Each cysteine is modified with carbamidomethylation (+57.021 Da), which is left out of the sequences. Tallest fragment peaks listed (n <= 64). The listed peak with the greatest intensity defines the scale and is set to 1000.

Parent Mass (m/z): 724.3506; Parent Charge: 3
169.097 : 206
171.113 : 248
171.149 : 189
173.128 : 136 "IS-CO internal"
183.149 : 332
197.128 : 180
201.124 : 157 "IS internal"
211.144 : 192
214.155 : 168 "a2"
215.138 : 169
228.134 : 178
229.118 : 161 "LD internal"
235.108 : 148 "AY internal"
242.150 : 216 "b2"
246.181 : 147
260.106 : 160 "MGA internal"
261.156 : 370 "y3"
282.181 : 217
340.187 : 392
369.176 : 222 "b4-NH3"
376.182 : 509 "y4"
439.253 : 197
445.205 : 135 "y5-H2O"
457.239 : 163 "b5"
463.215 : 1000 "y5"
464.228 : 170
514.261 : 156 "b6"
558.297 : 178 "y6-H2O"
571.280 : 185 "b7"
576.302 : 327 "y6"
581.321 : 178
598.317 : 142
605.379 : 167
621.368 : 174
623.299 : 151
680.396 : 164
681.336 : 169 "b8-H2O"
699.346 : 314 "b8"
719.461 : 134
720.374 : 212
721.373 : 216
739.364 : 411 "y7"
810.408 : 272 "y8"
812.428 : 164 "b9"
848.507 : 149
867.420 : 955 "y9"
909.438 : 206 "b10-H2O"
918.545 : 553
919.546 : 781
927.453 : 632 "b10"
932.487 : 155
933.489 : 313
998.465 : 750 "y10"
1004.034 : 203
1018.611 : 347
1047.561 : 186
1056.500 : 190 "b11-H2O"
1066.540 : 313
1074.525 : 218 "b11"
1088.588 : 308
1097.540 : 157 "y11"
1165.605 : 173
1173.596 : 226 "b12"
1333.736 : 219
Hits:
1. QISGAGGQLDFVMGAYLSN(deam)GGK (prob. 0.99)
Theoretical neutral mass: 2170.0365 Da; Mass error: -3.0 ppm; Intensity explained: 53%; Cleavages seen: 16 of 21; Source protein: Butyryl-CoA:acetate CoA-transferase (ANACAC_01149, B0MC58); Taxon: Anaerostipes caccae; Residues whose order the peaks leave open: Q1-I2, S3-A5, G20-K22

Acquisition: The study's record names Anaerostipes caccae and Pseudoramibacter alactolyticus. Sample conditions: material: cells; time: mid-exponential phase. Enzymatic digestion was performed using trypsin. Acquired on Q Exactive with HCD.